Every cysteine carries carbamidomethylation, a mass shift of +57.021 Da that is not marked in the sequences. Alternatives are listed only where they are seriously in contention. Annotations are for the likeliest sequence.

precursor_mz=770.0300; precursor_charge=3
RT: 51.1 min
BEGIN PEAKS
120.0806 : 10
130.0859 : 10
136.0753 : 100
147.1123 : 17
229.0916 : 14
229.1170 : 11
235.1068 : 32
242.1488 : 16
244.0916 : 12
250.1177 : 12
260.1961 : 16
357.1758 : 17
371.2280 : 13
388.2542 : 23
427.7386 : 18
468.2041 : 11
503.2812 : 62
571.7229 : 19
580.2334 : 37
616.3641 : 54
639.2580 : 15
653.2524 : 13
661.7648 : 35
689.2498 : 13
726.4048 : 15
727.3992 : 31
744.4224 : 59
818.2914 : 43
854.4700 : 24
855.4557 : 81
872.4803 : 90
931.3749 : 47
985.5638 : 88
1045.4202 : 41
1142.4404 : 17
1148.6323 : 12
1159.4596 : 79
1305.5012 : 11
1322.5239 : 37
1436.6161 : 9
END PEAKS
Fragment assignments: 120.0806 -> immonium F; 130.0859 -> y1-NH3; 136.0753 -> immonium Y; 147.1123 -> y1; 229.0916 -> NN internal; 229.1170 -> ID internal; 235.1068 -> a2; 242.1488 -> LQ internal; 244.0916 -> DQ internal; 260.1961 -> y2; 357.1758 -> EIN internal; 371.2280 -> y3-NH3; 388.2542 -> y3; 427.7386 -> y7-H2O++; 503.2812 -> y4; 571.7229 -> b10-NH3++; 580.2334 -> b10++; 616.3641 -> y5; 653.2524 -> b11-NH3++; 661.7648 -> b11++; 689.2498 -> b6; 726.4048 -> y6-H2O; 727.3992 -> y6-NH3; 744.4224 -> y6; 818.2914 -> b7; 854.4700 -> y7-H2O; 855.4557 -> y7-NH3; 872.4803 -> y7; 931.3749 -> b8; 985.5638 -> y8; 1045.4202 -> b9; 1142.4404 -> b10-NH3; 1148.6323 -> y9; 1159.4596 -> b10; 1305.5012 -> b11-NH3; 1322.5239 -> b11
Call: DFSSHDEINNYLQQIDQLK isolated at M+1, fairly high
Modifications: none
Calculated mass: 2306.0815 Da
Share of listed intensity explained: 96%
Protein's organism: Homo sapiens
Precursor neutral mass: 2307.068 Da (M+1 peak)
Residues the ladder does not order: D1-D6

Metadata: Sampled organism(s): Homo sapiens. Digestion enzyme: trypsin. Which fragmentation method? HCD.